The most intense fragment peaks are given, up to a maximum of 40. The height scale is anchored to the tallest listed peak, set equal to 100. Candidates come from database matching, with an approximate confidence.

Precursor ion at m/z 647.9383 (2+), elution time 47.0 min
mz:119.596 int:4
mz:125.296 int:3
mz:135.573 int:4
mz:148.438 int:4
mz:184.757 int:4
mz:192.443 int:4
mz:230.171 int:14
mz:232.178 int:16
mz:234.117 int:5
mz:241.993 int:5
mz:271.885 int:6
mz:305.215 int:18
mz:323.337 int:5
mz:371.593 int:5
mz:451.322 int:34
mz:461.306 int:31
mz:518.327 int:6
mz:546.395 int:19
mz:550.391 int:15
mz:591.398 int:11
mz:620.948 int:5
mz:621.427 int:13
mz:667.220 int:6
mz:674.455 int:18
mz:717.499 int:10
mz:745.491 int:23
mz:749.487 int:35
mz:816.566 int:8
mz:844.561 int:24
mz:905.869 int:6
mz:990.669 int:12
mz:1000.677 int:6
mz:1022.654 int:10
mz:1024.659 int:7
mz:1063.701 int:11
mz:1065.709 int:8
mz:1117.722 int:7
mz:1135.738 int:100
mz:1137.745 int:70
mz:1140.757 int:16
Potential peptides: {"LK(tmtpro)GAAVK(tmtpro)": 0.98}
Error: -0.7 ppm; Matched intensity: 37%; Bond coverage: 5 of 6; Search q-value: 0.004; Order not fixed by the main ion series: G3-A4
Identified fragments:
451.322 y1+
550.391 y2+
621.427 y3+
749.487 y5+
591.398 y6++
546.395 b2+
674.455 b4+
745.491 b5+
844.561 b6+
717.499 a5+
816.566 a6+
305.215 intact tag

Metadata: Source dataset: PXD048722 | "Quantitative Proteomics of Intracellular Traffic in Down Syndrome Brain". The sample was obtained from Mus musculus. Experimental condition: strain: Ts65Dn x B6C3F1 offspring; material: cerebral cortex synaptic fraction; extract: Triton-insoluble synaptic fraction. Protease used: trypsin. Measurements were performed with Orbitrap Fusion as the instrument.